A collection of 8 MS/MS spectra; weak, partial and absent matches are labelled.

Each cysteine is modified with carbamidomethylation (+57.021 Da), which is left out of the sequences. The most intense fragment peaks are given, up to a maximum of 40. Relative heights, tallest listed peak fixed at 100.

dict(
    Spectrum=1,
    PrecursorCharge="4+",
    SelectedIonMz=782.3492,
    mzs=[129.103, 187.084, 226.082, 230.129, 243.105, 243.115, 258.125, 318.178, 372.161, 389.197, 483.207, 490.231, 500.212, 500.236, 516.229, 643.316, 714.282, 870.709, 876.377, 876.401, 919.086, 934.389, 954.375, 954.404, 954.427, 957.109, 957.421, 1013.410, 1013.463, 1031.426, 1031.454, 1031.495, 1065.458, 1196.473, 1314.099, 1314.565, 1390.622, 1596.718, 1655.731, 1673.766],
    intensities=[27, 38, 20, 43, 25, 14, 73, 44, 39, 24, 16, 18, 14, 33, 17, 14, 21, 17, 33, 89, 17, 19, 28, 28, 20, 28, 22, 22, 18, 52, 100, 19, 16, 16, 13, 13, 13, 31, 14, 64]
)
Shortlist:
1. AWNQPGNNGQDRDPWGSSKPGGNSEGN[Deamidated]GNK (probable, 85%)
Mods: deamidation on N27; Calculated monoisotopic mass: 3125.3572 Da; Precursor error: +3.4 ppm; Matched intensity: 45%; Measured neutral mass: 3125.368 Da
Peaks accounted for:
129.103,y1-H2O
230.129,a2
258.125,b2
318.178,y3
372.161,b3
483.207,b4-NH3
490.231,y5
516.229,y11++
876.377,y26+++
919.086,y27+++
934.389,y10
1013.410,y11-H2O
1031.426,y11
1314.099,y26++
1390.622,y15
1655.731,y17-H2O
1673.766,y17

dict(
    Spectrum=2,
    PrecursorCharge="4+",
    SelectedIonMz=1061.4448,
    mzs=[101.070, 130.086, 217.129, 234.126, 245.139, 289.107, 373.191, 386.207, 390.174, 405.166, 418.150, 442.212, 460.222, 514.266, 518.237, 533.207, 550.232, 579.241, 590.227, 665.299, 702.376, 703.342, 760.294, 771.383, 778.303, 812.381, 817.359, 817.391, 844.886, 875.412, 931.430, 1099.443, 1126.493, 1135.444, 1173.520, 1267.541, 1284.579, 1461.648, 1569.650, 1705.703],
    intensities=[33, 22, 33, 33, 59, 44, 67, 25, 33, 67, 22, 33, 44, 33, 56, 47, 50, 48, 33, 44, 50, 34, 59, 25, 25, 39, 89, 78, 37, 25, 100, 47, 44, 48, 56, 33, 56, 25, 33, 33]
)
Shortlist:
1. NFQQFFGDDSPFCQEGSPFQSSPFCQGGQGGNGGGQ[Deamidated]QQK (unlikely, 30%)
2. NFQQFFGDDSPFCQEGSPFQSSPFCQGGQGGNGGGQQ[Deamidated]QK (unlikely, 20%)
3. NFQQFFGDDSPFCQEGSPFQSSPFCQGGQGGN[Deamidated]GGGQQQK (unlikely, 20%)
4. NFQQFFGDDSPFCQEGSPFQSSPFCQGGQGGNGGGQQQ[Deamidated]K (unlikely, 15%)
These differ only in where the modification sits.
Measured neutral mass: 4241.750 Da
Peaks accounted for for the leading candidate:
101.070,imm Q
130.086,y1-NH3
234.126,a2
386.207,y3-NH3
390.174,b3
460.222,internal SPFQ
518.237,b4
550.232,y12-NH3++
665.299,b5
703.342,y7
812.381,b6
817.391,y8
931.430,y10
1099.443,b9
1126.493,y22++
1173.520,y13
1284.579,y14-NH3
1705.703,y17

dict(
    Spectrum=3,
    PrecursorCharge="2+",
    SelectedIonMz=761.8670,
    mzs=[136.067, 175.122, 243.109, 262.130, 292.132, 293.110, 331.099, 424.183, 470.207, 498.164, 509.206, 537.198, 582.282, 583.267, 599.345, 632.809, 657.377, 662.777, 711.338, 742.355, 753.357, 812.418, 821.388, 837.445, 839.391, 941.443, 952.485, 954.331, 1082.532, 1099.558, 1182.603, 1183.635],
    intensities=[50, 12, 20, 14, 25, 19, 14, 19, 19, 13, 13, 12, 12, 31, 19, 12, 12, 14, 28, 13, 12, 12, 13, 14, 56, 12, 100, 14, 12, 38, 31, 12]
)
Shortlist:
1. DPQQIQ[Deamidated]QIFNQY (possible, 55%)
2. DPQ[Deamidated]QIQQIFNQY (unlikely, 5%)
3. DPQQIQQ[Deamidated]IFNQY (unlikely, 5%)
4. DPQQ[Deamidated]IQQIFNQY (unlikely, 5%)
These differ only in where the modification sits.
Measured neutral mass: 1521.719 Da
Peaks accounted for for the leading candidate:
243.109,internal NQ
292.132,y2-H2O
293.110,y2-NH3
424.183,y3
582.282,b5
711.338,b6
753.357,p-NH3++
821.388,b7-H2O
839.391,b7
941.443,y7
952.485,b8
1082.532,b9-NH3
1099.558,b9
1182.603,y9

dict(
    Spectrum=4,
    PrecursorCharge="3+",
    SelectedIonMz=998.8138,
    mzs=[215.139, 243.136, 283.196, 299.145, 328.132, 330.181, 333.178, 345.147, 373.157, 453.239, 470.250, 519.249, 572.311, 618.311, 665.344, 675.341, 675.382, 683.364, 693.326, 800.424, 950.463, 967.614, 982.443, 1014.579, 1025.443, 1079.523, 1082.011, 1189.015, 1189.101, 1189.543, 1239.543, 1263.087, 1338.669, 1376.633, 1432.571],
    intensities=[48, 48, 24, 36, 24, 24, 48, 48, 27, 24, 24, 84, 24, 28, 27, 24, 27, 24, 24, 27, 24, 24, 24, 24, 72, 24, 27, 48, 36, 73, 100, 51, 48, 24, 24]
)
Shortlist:
1. ELLN[Deamidated]FTLLSDEDHQVCEQFGVWGEK (likely, 65%)
2. ELLNFTLLSDEDHQVCEQFGVWGEK as its M+1 isotope (unlikely, 20%)
Measured neutral mass: 2993.420 Da
Peaks accounted for for the leading candidate:
215.139,a2
243.136,b2
333.178,y3
453.239,b4-H2O
519.249,y4
618.311,b5
675.341,y6
950.463,y8
1025.443,y17++
1079.523,y9
1189.015,b20++
1239.543,y10
1376.633,y23++

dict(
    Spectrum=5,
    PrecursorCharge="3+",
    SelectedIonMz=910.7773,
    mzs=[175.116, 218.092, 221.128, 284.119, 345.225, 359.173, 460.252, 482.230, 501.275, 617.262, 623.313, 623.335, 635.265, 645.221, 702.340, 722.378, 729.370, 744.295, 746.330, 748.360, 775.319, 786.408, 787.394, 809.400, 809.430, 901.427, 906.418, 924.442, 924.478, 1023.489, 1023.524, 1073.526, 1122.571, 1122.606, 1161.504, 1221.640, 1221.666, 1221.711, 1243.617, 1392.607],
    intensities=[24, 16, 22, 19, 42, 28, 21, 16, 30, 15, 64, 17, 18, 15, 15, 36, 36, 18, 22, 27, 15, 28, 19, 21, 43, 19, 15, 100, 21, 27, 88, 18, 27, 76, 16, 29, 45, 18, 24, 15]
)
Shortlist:
1. TFDN[Deamidated]GVICASEQSVVVVDSVYDAVR (probable, 90%)
Mods: deamidation on N4; Calculated monoisotopic mass: 2729.2854 Da; Precursor error: +9.0 ppm; Matched intensity: 49%; Measured neutral mass: 2729.310 Da
Peaks accounted for:
175.116,y1
221.128,a2
345.225,y3
460.252,y4
617.262,b6-H2O
623.313,y5
635.265,b6
722.378,y6
748.360,b7
809.430,y7
906.418,y8-H2O
924.442,y8
1023.524,y9
1122.571,y10
1221.640,y11

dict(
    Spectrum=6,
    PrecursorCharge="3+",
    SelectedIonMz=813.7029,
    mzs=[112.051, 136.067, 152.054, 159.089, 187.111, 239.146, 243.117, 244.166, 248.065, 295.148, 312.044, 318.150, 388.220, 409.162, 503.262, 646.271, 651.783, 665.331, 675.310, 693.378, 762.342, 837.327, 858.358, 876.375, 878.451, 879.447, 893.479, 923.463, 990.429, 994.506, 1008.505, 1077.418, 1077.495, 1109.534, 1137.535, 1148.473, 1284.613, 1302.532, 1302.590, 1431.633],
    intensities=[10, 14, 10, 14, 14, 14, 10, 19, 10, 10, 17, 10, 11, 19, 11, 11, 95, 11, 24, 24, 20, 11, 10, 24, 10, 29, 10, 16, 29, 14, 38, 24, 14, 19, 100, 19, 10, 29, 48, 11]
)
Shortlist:
1. DVRPPAGWEEPGASNNSGDN[Deamidated]GSPK (probable, 85%)
Mods: deamidation on N20; Calculated monoisotopic mass: 2438.0735 Da; Precursor error: +5.5 ppm; Matched intensity: 57%; Measured neutral mass: 2438.087 Da
Peaks accounted for:
243.117,y5-H2O++
244.166,y2
388.220,y4
651.783,y14++
693.378,b7
762.342,y8
858.358,y9-H2O
876.375,y9
879.447,b8
990.429,y10
1008.505,b9
1109.534,a10
1137.535,b10
1148.473,y12
1302.532,y14

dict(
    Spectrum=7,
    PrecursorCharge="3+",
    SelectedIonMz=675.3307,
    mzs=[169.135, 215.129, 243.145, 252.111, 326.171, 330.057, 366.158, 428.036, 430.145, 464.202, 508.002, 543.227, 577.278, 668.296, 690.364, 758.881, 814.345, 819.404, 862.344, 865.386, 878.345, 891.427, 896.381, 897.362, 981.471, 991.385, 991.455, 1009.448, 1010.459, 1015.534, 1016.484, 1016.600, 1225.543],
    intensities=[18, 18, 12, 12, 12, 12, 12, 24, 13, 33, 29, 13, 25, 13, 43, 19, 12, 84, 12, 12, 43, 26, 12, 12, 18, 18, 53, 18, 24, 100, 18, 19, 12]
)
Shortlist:
1. ELCQNHNIPVELIQ[Deamidated]CR (probable, 90%)
Mods: deamidation on Q14; Calculated monoisotopic mass: 2022.9615 Da; Precursor error: +4.3 ppm; Matched intensity: 54%; Measured neutral mass: 2022.970 Da
Peaks accounted for:
252.111,internal NH
326.171,internal PVE
577.278,y4
690.364,y5
819.404,y6
878.345,b7-H2O
891.427,y14++
896.381,b7
991.455,b8-H2O
1009.448,b8
1015.534,y8

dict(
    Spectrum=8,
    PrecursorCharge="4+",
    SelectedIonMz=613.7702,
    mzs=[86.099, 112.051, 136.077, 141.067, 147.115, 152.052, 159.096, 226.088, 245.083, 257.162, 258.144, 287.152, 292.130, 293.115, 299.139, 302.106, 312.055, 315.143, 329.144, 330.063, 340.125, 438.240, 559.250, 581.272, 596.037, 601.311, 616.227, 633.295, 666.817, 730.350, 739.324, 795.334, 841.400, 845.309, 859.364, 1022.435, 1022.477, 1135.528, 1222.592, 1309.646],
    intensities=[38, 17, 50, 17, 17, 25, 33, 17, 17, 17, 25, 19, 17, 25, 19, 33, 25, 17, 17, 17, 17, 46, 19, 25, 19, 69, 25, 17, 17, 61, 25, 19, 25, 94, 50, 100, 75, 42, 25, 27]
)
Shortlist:
1. N[Deamidated]GEWQNDVGAASSIYEEYYQK (likely, 80%)
Measured neutral mass: 2451.052 Da
Peaks accounted for:
86.099,imm L/I
136.077,imm Y
147.115,y1
257.162,y2-H2O
258.144,y2-NH3
438.240,y3
616.227,b5
730.350,y5
845.309,b7
1022.435,y7
1135.528,y8

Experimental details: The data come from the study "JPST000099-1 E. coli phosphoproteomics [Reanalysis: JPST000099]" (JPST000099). The sample analysed here came from Escherichia coli. For digestion, trypsin was used. MS/MS acquired on TripleTOF 5600.